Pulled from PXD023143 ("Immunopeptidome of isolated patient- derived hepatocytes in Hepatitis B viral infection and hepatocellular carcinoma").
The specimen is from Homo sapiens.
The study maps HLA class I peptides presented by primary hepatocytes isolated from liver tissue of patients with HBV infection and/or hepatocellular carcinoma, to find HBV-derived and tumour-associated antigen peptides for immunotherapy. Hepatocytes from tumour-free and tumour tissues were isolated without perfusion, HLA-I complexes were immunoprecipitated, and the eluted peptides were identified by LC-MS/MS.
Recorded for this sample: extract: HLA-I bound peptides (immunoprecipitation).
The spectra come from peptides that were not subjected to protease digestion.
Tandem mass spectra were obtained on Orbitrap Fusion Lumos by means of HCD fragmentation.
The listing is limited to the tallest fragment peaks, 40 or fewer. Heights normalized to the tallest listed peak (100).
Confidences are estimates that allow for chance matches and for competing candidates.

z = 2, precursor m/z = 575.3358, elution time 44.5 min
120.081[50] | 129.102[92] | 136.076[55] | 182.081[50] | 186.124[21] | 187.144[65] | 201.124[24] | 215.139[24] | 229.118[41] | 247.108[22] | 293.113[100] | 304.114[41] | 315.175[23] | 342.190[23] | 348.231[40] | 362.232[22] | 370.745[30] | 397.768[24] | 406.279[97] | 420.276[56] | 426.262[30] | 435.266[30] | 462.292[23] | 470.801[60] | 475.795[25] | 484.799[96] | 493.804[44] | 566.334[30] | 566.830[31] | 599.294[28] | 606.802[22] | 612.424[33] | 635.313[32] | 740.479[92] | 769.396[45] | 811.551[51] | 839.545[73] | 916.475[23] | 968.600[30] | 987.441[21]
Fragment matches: 182.08 y1 +Y, 215.14 b2 +TL, 612.42 b5 +RKI, 740.48 b6 +Q, 370.75 b6++, 839.55 b7 +V, 420.28 b7++, 968.60 b8 +E, 484.80 b8++, 293.11 y2-H2O, 362.23 b6-NH3++, 475.80 b8-H2O++, 187.14 a2, 811.55 a7, 566.33 precursor-H2O++, 566.83 precursor-NH3++, 201.12 internal VE-CO, 229.12 internal VE, 136.08 Imm-Y
Sequence: TLRKIQVEY
Estimated probability: 99%
PTMs: none
Chemical formula: C52H88N14O15
Theoretical neutral mass: 1148.6554 Da
Species: Homo sapiens
Observed mass: 1148.657 Da